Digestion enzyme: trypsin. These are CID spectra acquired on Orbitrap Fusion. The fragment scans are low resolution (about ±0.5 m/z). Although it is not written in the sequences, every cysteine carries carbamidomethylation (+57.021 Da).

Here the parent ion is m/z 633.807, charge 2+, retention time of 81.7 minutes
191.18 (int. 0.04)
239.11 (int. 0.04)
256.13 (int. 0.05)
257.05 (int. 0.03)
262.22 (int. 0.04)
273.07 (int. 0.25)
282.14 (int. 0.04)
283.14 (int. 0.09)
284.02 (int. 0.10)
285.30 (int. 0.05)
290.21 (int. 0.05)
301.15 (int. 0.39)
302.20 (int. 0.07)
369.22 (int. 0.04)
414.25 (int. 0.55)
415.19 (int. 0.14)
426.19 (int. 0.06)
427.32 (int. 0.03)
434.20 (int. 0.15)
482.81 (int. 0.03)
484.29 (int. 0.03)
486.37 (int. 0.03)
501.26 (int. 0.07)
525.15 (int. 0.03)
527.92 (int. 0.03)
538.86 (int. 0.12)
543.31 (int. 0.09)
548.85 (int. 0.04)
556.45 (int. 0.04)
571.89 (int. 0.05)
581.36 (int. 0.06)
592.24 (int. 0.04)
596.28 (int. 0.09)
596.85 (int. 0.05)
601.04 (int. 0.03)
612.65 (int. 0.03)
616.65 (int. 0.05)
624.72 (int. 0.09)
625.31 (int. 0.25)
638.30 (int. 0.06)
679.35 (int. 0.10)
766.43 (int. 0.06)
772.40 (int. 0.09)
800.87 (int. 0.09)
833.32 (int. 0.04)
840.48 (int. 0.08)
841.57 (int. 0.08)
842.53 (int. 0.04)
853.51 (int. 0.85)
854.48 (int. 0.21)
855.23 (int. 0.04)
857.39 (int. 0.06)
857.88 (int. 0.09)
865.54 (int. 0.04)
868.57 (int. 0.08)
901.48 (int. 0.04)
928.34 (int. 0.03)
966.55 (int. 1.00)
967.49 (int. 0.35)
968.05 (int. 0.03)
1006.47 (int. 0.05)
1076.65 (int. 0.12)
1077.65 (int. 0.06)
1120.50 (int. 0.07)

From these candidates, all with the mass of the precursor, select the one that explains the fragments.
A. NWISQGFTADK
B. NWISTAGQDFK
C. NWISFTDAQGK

A
Counting the matched b and y ions gives 13 for A, 8 for B and 8 for C.

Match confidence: 99%
Annotated peaks:
966.55,y9
853.51,y8
414.25,b3
301.15,b2
967.49,y9 isotope
273.07,a2
854.48,y8 isotope
434.20,y4
415.19,b3 isotope
284.02,b2-NH3
624.72,prec-H2O^2+
283.14,b2-H2O
501.26,b4
1120.50,b10
766.43,y7
581.36,y5
638.30,y6
833.32,b7
262.22,y2
484.29,b4-NH3